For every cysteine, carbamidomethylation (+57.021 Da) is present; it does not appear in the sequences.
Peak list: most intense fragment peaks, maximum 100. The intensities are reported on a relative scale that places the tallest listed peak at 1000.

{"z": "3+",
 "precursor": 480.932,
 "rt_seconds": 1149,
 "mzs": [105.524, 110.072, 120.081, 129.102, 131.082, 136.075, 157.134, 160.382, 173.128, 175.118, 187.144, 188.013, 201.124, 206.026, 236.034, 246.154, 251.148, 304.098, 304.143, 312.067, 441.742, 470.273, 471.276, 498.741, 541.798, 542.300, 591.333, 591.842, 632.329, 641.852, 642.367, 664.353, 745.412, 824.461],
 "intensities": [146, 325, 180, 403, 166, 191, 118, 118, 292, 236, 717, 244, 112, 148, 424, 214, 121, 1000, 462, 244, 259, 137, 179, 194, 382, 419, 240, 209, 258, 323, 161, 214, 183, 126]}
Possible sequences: {"GTTVSLHLKEEAR": "near certain"}
Mods: none
Formula: C61H105N19O21
Explained intensity: 33%
Bonds covered: 8 of 12
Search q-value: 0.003
Protein match: Histidine kinase/HSP90-like ATPase domain-containing protein (PMEA_00005099, A0AAU9WHE4)
Location: 250-262
Neutral mass: 1439.774 Da
Order taken from the database: G1-T2, S5-L6, K9-E11
Identified fragments:
m/z 110.072: imm. H
m/z 131.082: a2
m/z 175.118: y1
m/z 246.154: y2
m/z 441.742: y7^2+
m/z 541.798: y9^2+
m/z 542.300: y9^2+ isotope
m/z 591.333: y10^2+
m/z 632.329: y5
m/z 641.852: y11^2+
m/z 745.412: y6

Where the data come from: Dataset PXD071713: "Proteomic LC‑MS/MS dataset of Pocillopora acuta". Sample from Pocillopora acuta. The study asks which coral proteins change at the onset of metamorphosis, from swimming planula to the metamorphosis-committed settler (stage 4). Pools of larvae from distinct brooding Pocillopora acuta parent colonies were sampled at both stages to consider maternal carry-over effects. Sample details: material: whole larvae (pool of 10); time: stage 4 settler. Peptides were produced with trypsin as the protease. The fragmentation method was HCD, and the measurements were made on Q Exactive HF.